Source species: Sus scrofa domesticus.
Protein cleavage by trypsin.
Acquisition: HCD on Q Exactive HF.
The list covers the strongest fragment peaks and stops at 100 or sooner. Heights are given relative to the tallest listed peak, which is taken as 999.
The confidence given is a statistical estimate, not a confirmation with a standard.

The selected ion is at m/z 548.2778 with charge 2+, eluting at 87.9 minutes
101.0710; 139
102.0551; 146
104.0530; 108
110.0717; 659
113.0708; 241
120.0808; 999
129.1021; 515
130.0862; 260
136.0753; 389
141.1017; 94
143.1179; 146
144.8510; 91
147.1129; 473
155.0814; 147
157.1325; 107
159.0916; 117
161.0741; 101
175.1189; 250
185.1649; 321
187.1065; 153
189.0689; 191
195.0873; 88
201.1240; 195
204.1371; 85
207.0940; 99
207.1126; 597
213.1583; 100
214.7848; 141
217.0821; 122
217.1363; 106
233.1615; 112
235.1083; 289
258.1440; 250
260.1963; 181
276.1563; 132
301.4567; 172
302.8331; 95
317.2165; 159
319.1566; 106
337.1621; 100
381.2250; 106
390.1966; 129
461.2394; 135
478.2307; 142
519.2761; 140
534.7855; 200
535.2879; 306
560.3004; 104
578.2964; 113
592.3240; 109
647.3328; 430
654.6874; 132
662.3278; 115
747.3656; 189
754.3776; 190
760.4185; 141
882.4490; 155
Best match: GMFLSVAAGDK, secure
Modifications: none; Elemental formula: C48H78N12O15S; Error: -1.8 ppm; Bonds covered: 8 of 10; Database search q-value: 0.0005; Observed mass: 1094.541 Da; Residues the ladder does not order: G1-M2, G9-D10
Fragment annotation: 120.0808 = immonium F; 129.1021 = y1-H2O; 147.1129 = y1; 647.3328 = y7; 130.0862 = y1-NH3; 258.1440 = int. SVA; 189.0689 = b2; 760.4185 = y8; 461.2394 = y5; 390.1966 = y4; 104.0530 = immonium M; 319.1566 = y3; 560.3004 = y6; 161.0741 = a2